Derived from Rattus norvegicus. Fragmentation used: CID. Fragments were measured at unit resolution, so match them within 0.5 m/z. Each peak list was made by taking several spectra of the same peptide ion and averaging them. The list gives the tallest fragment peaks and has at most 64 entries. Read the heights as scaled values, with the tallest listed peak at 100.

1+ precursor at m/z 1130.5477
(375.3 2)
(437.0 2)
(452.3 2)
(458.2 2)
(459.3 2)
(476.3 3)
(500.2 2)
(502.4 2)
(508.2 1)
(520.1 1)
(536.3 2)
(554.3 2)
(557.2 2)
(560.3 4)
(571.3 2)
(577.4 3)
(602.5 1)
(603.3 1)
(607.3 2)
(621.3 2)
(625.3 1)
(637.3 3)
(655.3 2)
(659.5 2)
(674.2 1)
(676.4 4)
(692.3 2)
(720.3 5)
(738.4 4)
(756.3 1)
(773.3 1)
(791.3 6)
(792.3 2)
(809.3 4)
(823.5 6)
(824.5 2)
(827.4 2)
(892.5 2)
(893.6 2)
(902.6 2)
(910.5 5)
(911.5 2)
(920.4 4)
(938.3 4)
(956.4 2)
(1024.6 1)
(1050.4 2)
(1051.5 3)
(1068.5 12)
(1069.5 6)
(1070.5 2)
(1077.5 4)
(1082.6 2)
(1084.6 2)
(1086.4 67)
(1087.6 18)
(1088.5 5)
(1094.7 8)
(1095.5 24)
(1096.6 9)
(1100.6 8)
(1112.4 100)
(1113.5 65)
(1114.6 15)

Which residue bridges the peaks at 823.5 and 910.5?
Measured gap 87.0 versus residue mass 87.0: a match to serine (S).

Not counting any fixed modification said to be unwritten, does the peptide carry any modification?
None.

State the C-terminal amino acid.
R, arginine.

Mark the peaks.
637.3 b6-H2O+
676.4 y6+
738.4 b7-H2O+
823.5 y7+
824.5 y7+ iso1
910.5 y8+
911.5 y8+ iso1
1112.4 precursor-H2O+

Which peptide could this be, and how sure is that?
- GYSFVTTAER | high

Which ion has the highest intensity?
Peak m/z 1112.4 -> precursor-H2O+: the whole peptide after loss of water.

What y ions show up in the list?
y6, y7 and y8.

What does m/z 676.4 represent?
The peak at m/z 676.4 comes from y6+, that is, the last 6 residues (VTTAER), charge 1+.